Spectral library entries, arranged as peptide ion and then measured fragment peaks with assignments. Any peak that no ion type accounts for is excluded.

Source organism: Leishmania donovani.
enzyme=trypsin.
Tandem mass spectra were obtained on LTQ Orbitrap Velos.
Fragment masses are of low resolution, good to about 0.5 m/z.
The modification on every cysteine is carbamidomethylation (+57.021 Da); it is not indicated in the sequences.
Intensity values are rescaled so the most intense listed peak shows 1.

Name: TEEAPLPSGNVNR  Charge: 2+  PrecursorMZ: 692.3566
    231.01;0.166 = b2
    360.19;0.127 = b3
    413.17;0.053 = b4-18
    431.18;0.268 = b4
    500.18;0.066 = a5
    528.23;0.055 = b5
    559.16;0.076 = y5
    577.24;0.105 = y11^2+
    641.27;0.164 = b6
    743.38;0.794 = y7
    953.48;1.000 = y9
    1024.61;0.150 = y10
Confidence: good

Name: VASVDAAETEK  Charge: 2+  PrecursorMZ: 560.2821
    171.00;0.180 = b2
    240.10;0.236 = b3-18
    276.15;0.131 = y2
    339.18;0.180 = b4-18
    377.20;0.191 = y3
    472.38;0.160 = b5
    489.22;0.161 = y4-17
    506.27;0.312 = y4
    525.29;0.214 = b6-18
    577.29;0.303 = y5
    648.35;0.420 = y6
    763.39;1.000 = y7
    862.47;0.182 = y8
    949.46;0.753 = y9
Confidence: firm

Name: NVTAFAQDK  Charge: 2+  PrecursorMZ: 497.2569
    186.02;0.412 = a2
    197.01;0.033 = b2-17
    213.99;0.305 = b2
    297.14;0.028 = b3-18
    298.12;0.055 = b3-17
    315.20;0.097 = b3
    368.09;0.098 = b4-18
    390.25;0.047 = y3
    461.30;0.126 = y4
    533.22;0.037 = b5
    608.32;0.195 = y5
    679.31;0.281 = y6
    732.40;0.036 = b7
    780.36;1.000 = y7
    781.37;0.156 = y7 isotope
Confidence: firm